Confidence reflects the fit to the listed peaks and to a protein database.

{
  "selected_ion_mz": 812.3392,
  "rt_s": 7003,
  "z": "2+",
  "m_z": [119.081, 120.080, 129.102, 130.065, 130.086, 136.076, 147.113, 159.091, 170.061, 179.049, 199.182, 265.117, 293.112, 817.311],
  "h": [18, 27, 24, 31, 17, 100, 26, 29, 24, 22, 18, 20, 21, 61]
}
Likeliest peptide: YETQWVPHSWMC[Carbamidomethyl], 90%
Elemental formula: C74H98N18O20S2
Precursor error: -0.5 ppm
Matched intensity: 58%
Cleavages seen: 3 of 11
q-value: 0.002
Species: Caenorhabditis elegans
Residues the ladder does not order: Y1-E2, T3-V6, P7-M11
Fragment annotation: 136.076 = immonium Y; 817.311 = y6; 159.091 = immonium W; 179.049 = y1; 293.112 = b2; 265.117 = a2

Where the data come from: Species: Caenorhabditis elegans. Recorded for this sample: material: whole animals, neuronal proteins labelled by TurboID; genotype: pkc-1(nj3) loss of function; pan-neuronal TurboID; time: young adult; extract: streptavidin-enriched proteins, total peptides. The peptides result from digestion with trypsin. Run on Q Exactive HF, fragmented with HCD.